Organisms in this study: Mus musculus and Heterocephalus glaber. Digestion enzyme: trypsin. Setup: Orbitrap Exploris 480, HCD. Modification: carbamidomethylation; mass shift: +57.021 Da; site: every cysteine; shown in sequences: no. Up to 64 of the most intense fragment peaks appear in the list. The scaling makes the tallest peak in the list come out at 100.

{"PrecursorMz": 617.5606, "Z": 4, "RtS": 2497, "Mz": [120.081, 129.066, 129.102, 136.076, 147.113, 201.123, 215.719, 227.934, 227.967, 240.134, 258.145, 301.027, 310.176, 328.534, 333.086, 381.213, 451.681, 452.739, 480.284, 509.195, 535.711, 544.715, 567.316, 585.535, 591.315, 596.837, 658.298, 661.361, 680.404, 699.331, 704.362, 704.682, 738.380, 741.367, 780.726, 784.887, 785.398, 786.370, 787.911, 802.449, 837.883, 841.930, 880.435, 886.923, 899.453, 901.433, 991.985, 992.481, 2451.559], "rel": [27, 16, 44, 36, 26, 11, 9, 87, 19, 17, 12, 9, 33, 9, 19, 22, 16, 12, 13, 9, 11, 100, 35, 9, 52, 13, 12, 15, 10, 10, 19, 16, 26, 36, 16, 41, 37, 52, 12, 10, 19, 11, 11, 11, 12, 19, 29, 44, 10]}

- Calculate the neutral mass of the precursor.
  A neutral mass of 2466.213 Da follows from (m/z − 1.00728) × 4.

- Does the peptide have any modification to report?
  No.

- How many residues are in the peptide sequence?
  Residues: 22.

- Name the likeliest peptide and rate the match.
  GAVEKGEDLSCEERNLLSVAYK [0.99]

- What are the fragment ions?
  {"y(1)": 147.113, "y(2)": 310.176, "y(3)": 381.213, "y(4)": 480.284, "y(5)": 567.316, "y(6)": 680.404, "y(10)^2": 596.837, "y(11)^2": 661.361, "y(12)^2": 741.367, "y(13)^2": 784.887, "y(17)^2": 991.985, "y(18)^3": 704.362, "b(2)": 129.066, "b(8)": 786.370, "b(9)": 899.453, "b(15)^2": 837.883, "y(1)-H2O": 129.102, "internal-SVA-H2O": 240.134, "internal-SVA": 258.145, "Y immonium": 136.076, "y(17)^2 13C": 992.481}